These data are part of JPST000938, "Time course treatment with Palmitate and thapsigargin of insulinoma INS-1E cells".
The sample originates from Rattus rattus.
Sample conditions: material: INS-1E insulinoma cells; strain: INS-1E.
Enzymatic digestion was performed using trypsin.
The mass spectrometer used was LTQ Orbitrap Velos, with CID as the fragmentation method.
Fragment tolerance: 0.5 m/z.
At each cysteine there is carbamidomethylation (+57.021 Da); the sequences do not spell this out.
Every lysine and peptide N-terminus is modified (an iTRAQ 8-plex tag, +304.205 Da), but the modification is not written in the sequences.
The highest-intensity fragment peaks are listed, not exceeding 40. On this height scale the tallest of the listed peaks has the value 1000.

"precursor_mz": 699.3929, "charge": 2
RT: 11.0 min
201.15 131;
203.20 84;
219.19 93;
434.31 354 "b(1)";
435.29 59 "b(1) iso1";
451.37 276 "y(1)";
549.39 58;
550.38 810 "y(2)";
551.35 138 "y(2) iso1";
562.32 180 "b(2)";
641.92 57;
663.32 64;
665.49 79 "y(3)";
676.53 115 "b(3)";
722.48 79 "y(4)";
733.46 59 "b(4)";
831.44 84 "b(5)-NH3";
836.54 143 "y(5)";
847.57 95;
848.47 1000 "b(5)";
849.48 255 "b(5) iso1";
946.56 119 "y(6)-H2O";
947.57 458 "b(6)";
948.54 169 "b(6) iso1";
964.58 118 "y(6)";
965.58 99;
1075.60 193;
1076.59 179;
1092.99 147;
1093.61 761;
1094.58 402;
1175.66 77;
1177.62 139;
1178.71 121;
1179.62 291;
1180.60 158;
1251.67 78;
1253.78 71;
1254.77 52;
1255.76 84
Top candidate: EQNGDVK
Est. probability: 99%
Modified residues: only the fixed ones; Molecular formula: C45[13C]14H100N16[15N]2O20; Calculated monoisotopic mass: 1396.7772 Da; Mass error: -4.2 ppm; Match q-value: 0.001; Neutral mass: 1396.771 Da